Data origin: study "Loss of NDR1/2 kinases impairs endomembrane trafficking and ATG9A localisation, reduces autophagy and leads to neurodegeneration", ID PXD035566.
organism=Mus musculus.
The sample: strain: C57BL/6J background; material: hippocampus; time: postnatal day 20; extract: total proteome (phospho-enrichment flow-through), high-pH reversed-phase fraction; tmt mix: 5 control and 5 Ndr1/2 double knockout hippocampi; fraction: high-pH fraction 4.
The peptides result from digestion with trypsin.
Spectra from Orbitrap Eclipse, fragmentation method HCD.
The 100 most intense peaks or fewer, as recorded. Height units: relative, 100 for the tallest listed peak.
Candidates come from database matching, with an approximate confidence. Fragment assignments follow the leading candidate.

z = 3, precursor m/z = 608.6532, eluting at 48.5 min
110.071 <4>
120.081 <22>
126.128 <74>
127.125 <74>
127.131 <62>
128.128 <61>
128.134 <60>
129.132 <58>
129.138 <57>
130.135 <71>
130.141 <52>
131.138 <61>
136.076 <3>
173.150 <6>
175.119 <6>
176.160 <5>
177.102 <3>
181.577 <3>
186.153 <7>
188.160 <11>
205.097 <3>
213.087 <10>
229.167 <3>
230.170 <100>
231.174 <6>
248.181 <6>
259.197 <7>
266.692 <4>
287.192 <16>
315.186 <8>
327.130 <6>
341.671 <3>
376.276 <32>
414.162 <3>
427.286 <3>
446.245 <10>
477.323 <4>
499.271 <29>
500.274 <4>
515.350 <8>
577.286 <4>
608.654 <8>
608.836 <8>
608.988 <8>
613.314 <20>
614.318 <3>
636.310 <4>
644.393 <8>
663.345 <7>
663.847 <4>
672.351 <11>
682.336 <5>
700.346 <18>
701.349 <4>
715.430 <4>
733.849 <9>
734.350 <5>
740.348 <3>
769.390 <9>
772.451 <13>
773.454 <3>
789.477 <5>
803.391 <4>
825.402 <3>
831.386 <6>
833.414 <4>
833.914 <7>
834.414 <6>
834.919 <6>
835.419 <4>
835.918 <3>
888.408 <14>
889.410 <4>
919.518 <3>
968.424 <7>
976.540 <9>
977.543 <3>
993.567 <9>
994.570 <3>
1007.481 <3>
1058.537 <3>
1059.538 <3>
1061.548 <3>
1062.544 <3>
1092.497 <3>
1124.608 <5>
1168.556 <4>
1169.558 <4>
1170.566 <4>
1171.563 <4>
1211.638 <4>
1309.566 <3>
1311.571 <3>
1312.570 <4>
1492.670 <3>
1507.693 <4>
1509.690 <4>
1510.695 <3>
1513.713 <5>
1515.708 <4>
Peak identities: {"120.081": "F immonium", "126.128": "tag reporter", "127.125": "tag reporter", "127.131": "tag reporter", "128.128": "tag reporter", "128.134": "tag reporter", "129.132": "tag reporter", "129.138": "tag reporter", "130.135": "tag reporter", "130.141": "tag reporter", "131.138": "tag reporter", "177.102": "int. GF-CO", "205.097": "int. GF", "213.087": "int. PD", "230.170": "cleaved tag", "231.174": "cleaved tag isotope", "259.197": "a1", "266.692": "y2++", "287.192": "b1", "327.130": "int. PDN", "376.276": "y1", "414.162": "int. PDNS", "499.271": "b3", "500.274": "b3 isotope", "515.350": "y2-NH3", "608.654": "precursor+++", "608.988": "precursor+++ isotope", "613.314": "b4", "614.318": "b4 isotope", "644.393": "y3-NH3", "663.345": "y10++", "663.847": "y10++ isotope", "672.351": "a5", "682.336": "b5-H2O", "700.346": "b5", "701.349": "b5 isotope", "715.430": "y4-NH3", "769.390": "y12++", "772.451": "y5-NH3", "773.454": "y5-NH3 isotope", "789.477": "y5", "803.391": "a6", "831.386": "b6", "888.408": "b7", "889.410": "b7 isotope", "919.518": "y6-NH3", "976.540": "y7-NH3", "977.543": "y7-NH3 isotope", "993.567": "y7", "994.570": "y7 isotope", "1092.497": "b9", "1124.608": "y8", "1211.638": "y9"}
Ranking:
#1 [TMT6plex]-GPDNSMGFGAERK[TMT6plex]	near certain, 99%
Theoretical neutral mass: 1822.9402 Da | Explained intensity: 83% | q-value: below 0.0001 | Neutral mass: 1822.938 Da | Order not shown by the fragments: P2-D3, A10-E11